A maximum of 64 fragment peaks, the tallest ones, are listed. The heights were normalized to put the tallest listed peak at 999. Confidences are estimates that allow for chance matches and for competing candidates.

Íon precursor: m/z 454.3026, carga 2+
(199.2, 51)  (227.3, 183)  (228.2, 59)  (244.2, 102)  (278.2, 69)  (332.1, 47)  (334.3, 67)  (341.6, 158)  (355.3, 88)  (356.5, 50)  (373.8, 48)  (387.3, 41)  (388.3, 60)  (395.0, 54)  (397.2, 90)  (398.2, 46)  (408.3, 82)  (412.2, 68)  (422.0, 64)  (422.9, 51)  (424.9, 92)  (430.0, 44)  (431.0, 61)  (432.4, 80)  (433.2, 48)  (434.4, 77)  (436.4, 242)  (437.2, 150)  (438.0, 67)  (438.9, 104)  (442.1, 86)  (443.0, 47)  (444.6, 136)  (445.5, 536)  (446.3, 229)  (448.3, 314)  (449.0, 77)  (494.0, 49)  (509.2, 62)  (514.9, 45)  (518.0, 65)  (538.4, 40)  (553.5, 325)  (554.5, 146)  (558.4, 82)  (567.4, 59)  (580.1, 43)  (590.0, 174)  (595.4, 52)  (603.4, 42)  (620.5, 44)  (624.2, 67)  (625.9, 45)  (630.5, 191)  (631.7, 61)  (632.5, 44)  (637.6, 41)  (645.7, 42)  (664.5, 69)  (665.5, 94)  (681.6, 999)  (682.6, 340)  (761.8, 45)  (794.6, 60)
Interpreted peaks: 244.2 y2 +PK, 553.5 y5 +VPL, 681.6 y6 +Q, 341.6 y6^2, 794.6 y7 +L, 227.3 b2 +LL, 355.3 b3 +Q, 436.4 b4-H2O, 199.2 a2, 445.5 prec-H2O^2, 554.5 y5 M+1, 682.6 y6 M+1
First choice: LLQVPLPK, probability 0.95
PTMs: none; Molecular formula: C44H78N10O10; Calculated monoisotopic mass: 906.5902 Da; Explained intensity: 45%; Cleavages seen: 4 of 7

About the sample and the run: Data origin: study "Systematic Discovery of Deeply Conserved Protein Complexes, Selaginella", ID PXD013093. Sample: Selaginella moellendorffii. Sample details: run type: fraction series; material: green tissue; extract: native protein extract, size exclusion chromatography; fraction: SEC fraction 06. Digest: trypsin. Mass spectrometer used: Orbitrap Fusion Lumos. Fragments were measured at unit resolution, so match them within 0.5 m/z.